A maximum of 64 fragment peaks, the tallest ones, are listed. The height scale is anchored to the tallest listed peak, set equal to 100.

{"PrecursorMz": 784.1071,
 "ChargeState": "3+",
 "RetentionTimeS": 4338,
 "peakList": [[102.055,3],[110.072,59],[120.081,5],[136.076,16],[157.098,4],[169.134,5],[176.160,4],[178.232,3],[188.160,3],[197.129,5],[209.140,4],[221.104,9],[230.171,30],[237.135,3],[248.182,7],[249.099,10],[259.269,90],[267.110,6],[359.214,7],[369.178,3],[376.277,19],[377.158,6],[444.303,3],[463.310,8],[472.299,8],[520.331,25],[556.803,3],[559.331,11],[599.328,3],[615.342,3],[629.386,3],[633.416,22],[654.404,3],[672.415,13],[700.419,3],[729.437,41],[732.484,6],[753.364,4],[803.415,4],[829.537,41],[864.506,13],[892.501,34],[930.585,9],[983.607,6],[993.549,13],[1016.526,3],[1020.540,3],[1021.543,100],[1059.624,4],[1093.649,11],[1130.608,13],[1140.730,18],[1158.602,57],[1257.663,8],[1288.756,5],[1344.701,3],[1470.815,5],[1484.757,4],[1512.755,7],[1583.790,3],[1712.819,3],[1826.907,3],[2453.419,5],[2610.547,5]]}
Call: (tmt)-EISLGYEHVYTPVLGSK(tmt) (very high, 99%)
Modifications: a TMT 6/10/11-plex tag on the N-terminus and a TMT 6/10/11-plex tag on K17
Molecular formula: C103[13C]8H174N22[15N]2O31
Theoretical neutral mass: 2349.2986 Da
Mass error: +0.4 ppm
Intensity explained: 72%
Bond coverage: 16 of 16
Measured neutral mass: 2349.299 Da
Stretches of unproven order: none
Matched peaks:
* 376.28 = y1
* 463.31 = y2
* 520.33 = y3
* 633.42 = y4
* 732.48 = y5
* 829.54 = y6
* 930.59 = y7
* 1093.65 = y8
* 359.21 = b1
* 472.30 = b2
* 559.33 = b3
* 672.42 = b4
* 729.44 = b5
* 892.50 = b6
* 1021.54 = b7
* 1158.60 = b8
* 1257.66 = b9
* 654.40 = b4-H2O
* 444.30 = a2
* 864.51 = a6
* 993.55 = a7
* 1130.61 = a8
* 169.13 = int(PV-CO)
* 197.13 = int(PV)
* 209.14 = int(HV-CO)
* 237.14 = int(HV)
* 249.10 = int(EH-H2O)
* 267.11 = int(EH)
* 102.06 = imm. E
* 110.07 = imm. H
* 136.08 = imm. Y
* 230.17 = cleaved tag

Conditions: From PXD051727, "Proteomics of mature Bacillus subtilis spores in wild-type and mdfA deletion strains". The specimen is from Bacillus subtilis PY79. Experimental condition: strain: PY79; material: mature spores; extract: high pH reversed-phase peptide fraction; fraction: 4. Proteolytic enzyme: trypsin. Mass spectrometer used: Orbitrap Fusion.